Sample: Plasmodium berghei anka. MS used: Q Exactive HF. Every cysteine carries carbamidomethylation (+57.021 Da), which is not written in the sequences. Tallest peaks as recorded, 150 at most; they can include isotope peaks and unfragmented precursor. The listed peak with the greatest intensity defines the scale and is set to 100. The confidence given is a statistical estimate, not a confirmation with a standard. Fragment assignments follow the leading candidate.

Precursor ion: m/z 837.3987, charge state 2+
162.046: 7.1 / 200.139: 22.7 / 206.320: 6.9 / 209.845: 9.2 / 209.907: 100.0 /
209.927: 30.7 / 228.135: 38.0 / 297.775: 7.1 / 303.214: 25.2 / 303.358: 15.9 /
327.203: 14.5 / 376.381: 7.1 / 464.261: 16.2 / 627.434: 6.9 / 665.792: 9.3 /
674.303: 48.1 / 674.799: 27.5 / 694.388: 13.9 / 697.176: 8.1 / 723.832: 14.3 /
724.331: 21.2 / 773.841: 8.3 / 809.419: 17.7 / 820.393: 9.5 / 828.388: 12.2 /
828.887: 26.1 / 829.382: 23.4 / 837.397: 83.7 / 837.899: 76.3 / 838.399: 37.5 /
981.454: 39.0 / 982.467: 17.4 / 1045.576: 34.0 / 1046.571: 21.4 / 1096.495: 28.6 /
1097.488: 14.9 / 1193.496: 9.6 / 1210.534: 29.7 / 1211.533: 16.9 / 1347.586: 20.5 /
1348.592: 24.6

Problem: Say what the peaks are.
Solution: 837.397 prec 2+; 837.899 prec 2+ M+1; 674.303 y11 2+; 981.454 y8; 228.135 b2; 838.399 prec 2+ M+2; 1210.534 y10; 1096.495 y9; 674.799 y11 2+ M+1; 828.887 prec-NH3 2+; 303.214 y2; 1348.592 y11 M+1; 829.382 prec-NH3 2+ M+1; 200.139 a2; 724.331 y12 2+ M+1; 1347.586 y11; 809.419 y6; 982.467 y8 M+1; 1211.533 y10 M+1; 464.261 b4; 1097.488 y9 M+1; 327.203 b3; 723.832 y12 2+; 694.388 y5; 828.388 prec-H2O 2+; 1193.496 y10-NH3; 665.792 y11-NH3 2+

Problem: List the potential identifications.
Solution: NLVHNN[+0.9840]GDDIYDRK
Match confidence: 99%